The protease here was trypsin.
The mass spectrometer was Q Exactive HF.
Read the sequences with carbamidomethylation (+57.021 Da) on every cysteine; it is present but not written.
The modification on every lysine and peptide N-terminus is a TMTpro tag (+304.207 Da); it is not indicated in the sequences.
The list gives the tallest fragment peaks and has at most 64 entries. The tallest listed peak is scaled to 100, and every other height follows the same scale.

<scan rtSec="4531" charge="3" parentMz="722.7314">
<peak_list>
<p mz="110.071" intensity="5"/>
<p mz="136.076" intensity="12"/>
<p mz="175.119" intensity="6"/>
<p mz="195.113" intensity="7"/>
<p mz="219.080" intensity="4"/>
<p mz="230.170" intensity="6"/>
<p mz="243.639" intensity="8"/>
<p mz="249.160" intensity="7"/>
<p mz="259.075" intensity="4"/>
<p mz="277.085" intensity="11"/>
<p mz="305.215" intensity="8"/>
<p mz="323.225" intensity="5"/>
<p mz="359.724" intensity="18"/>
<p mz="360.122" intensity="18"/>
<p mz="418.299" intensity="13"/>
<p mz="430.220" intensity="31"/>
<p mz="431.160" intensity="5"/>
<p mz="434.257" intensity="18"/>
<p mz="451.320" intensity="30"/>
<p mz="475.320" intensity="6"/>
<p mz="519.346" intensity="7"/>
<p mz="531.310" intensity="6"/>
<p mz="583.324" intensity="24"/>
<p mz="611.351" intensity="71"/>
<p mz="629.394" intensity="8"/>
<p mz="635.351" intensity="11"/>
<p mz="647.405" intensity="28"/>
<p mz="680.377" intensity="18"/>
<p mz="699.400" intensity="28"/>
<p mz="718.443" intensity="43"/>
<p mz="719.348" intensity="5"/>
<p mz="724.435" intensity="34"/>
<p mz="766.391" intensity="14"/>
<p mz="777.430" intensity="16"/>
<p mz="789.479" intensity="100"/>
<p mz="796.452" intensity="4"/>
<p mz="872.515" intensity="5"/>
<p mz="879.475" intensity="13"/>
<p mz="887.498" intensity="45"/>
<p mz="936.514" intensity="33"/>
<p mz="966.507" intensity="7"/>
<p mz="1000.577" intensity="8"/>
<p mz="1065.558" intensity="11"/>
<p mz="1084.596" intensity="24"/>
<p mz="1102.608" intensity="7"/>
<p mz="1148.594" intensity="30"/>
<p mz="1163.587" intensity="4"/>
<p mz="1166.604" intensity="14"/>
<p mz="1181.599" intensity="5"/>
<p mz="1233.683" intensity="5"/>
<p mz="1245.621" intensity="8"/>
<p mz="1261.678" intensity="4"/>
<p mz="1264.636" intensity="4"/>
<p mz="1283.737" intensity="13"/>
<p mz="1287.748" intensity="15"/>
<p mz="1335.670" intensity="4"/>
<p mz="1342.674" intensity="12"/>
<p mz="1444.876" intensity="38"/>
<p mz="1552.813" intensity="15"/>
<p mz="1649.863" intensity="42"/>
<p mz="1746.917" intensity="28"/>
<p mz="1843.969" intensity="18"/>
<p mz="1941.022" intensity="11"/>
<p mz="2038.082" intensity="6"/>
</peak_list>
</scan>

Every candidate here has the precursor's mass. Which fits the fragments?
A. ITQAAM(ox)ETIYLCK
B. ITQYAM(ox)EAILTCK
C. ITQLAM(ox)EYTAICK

Final answer: A, ITQAAM(ox)ETIYLCK. Matched ions (b and y): 13 for A, 5 for B and 7 for C.

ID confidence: 0.99
Peaks accounted for: [(451.320, "y1"), (611.351, "y2"), (724.435, "y3"), (887.498, "y4"), (1000.577, "y5"), (418.299, "b1"), (519.346, "b2"), (647.405, "b3"), (718.443, "b4"), (789.479, "b5"), (936.514, "b6"), (1065.558, "b7"), (1166.604, "b8"), (1084.596, "y6-NH3"), (629.394, "b3-H2O"), (872.515, "b6-CH4SO"), (1102.608, "b8-CH4SO"), (1148.594, "b8-H2O"), (1261.678, "b9-H2O"), (219.080, "AM(ox) internal"), (259.075, "M(ox)E-H2O internal"), (277.085, "M(ox)E internal"), (136.076, "imm(Y)"), (305.215, "cleaved tag")]